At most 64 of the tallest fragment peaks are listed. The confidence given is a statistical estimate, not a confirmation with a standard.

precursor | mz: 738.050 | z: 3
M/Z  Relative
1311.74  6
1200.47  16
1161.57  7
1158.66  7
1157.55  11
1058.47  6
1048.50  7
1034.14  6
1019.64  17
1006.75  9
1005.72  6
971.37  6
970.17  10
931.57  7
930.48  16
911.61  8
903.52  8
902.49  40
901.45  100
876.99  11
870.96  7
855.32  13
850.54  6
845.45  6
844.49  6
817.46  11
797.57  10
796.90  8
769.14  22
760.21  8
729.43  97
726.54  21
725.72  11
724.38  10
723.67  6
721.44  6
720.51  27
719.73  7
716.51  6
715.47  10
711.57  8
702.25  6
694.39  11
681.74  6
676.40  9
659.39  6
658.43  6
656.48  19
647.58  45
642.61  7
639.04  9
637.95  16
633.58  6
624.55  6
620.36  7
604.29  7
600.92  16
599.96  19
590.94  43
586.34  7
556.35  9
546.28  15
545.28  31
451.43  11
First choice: QFNHLSAIAESLPALC[Carbamidomethyl]WVR, high, 90%
Modifications: carbamidomethylation on C16
Formula: C100H154N28O27S
Calculated mass: 2211.1259 Da
Bonds covered: 8 of 18
Precursor neutral mass: 2211.128 Da
Residues the ladder does not order: Q1-I8, A9-E10, P13-L15
What each peak is:
y(7)^2: 451.43
b(10)^2: 556.35
b(11)-18^2: 590.94
b(11)^2: 599.96
y(4): 620.36
b(12)-18^2: 647.58
b(12)^2: 656.48
y(5)-18: 715.47
b(15)^2: 796.90
b(16)^2: 876.99
y(7): 901.45
y(7)+i: 902.49
b(8): 911.61
b(17)^2: 970.17
b(18)^2: 1019.64
b(12): 1311.74

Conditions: Species sampled: Magallana gigas. The enzyme used for digestion was trypsin. How were the ions fragmented? By CID. Fragment tolerance: 0.5 m/z.